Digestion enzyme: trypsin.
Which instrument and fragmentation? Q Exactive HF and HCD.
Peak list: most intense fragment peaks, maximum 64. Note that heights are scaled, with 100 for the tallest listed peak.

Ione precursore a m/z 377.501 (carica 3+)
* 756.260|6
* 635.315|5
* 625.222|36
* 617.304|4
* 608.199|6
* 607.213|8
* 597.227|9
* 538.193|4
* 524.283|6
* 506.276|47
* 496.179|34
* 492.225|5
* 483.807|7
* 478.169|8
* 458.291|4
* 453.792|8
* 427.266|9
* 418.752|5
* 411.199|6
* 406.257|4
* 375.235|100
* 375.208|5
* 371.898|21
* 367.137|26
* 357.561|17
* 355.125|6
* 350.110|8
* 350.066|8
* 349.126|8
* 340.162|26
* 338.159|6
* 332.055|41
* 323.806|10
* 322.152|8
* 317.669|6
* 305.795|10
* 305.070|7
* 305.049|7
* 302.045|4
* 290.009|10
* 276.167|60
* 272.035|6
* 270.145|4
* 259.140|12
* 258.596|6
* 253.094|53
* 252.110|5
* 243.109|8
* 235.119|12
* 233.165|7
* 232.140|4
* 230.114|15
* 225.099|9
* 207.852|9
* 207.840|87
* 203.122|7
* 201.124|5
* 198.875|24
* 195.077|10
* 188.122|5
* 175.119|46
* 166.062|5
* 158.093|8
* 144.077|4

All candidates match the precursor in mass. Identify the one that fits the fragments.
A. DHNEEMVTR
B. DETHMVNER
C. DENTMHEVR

Answer: A

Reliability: near certain, 99%
Marked peaks: y1-17 = 158.093 | y1 = 175.119 | y3^2+ = 188.122 | internal VT = 201.124 | a2 = 225.099 | internal HN = 252.110 | b2 = 253.094 | y2-17 = 259.140 | y2 = 276.167 | b3-18 = 349.126 | b3-17 = 350.110 | b3 = 367.137 | y3 = 375.235 | b4-18 = 478.169 | b4 = 496.179 | y4 = 506.276 | a5 = 597.227 | b5-18 = 607.213 | b5-17 = 608.199 | y5-18 = 617.304 | b5 = 625.222 | y5 = 635.315 | b6 = 756.260